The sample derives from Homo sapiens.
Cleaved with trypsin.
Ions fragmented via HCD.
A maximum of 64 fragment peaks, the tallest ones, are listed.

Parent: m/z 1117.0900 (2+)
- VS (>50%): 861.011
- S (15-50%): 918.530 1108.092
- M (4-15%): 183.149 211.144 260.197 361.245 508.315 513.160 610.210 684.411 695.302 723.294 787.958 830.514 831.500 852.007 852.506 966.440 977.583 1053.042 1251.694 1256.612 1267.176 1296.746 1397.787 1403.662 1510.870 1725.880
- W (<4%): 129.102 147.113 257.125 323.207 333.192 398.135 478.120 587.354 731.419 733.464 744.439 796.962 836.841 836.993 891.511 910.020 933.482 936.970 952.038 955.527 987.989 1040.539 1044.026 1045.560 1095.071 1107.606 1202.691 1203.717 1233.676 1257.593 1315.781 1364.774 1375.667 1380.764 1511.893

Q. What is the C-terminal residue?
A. K, that is, lysine.

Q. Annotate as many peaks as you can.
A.
m/z 861.011: y14^2
m/z 918.530: y15^2
m/z 1108.092: precursor-H2O^2
m/z 610.210: b6
m/z 1397.787: y11
m/z 513.160: b5
m/z 830.514: y7
m/z 1403.662: b12
m/z 852.506: y14-NH3^2
m/z 723.294: b7
m/z 852.007: y14-H2O^2
m/z 508.315: y4
m/z 361.245: y3
m/z 1053.042: y18-NH3^2
m/z 1256.612: b11
m/z 1510.870: y12
m/z 1296.746: y10
m/z 1725.880: b15
m/z 183.149: int. PL-CO
m/z 684.411: int. PPKFTL
m/z 211.144: int. PL
m/z 260.197: y2
m/z 977.583: y8
m/z 695.302: a7
m/z 936.970: b16^2
m/z 1375.667: a12
m/z 1044.026: b18^2
m/z 398.135: b4
m/z 733.464: y6
m/z 323.207: int. PPK
m/z 147.113: y1
m/z 910.020: y15-NH3^2
m/z 129.102: y1-H2O
m/z 744.439: int. PLLTYR
m/z 587.354: int. PKFTL
m/z 1380.764: y11-NH3

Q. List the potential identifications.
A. (-17.03)-QNGDDPLLTYRFPPKFTLK
Confidence: 0.99
Not ruled out: none